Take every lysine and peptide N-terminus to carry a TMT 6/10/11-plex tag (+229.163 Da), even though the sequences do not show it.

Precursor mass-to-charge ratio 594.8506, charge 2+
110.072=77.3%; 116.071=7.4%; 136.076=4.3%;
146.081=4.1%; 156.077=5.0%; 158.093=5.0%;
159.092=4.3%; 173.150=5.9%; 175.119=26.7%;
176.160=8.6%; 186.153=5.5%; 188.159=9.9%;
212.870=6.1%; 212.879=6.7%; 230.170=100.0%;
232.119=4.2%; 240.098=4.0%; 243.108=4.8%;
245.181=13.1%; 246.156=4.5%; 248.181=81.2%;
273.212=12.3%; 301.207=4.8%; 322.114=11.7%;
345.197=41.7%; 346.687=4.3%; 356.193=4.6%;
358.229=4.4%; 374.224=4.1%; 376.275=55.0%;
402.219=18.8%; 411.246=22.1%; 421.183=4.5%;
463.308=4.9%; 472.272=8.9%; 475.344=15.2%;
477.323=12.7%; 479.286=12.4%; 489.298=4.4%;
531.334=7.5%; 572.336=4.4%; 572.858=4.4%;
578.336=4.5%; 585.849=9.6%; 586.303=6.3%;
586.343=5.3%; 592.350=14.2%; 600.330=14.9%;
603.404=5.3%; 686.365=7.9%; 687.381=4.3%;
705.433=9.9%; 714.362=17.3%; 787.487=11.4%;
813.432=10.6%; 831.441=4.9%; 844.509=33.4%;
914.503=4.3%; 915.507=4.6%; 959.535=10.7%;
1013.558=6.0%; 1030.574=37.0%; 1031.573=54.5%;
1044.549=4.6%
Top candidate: DGPSQVK
Conf.: almost certain, 99%
Formula: C46[13C]8H91N11[15N]2O16
Monoisotopic mass: 1187.6916 Da
Precursor mass error: -4.1 ppm
Intensity explained: 37%
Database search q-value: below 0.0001
Order not shown by the fragments: P3-S4
Interpreted peaks: 230.170: intact tag; 345.197: b1+; 374.224: a2+; 376.275: y1+; 402.219: b2+; 475.344: y2+; 585.849: precursor-H2O++; 586.303: b4+; 586.343: precursor-NH3++; 603.404: y3+; 686.365: a5+; 714.362: b5+; 787.487: y5+; 813.432: b6+; 844.509: y6+

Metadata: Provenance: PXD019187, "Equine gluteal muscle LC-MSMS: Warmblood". In terms of species, the sample is from Equus caballus. Digestion enzyme: trypsin. The mass spectrometer was Q Exactive HF.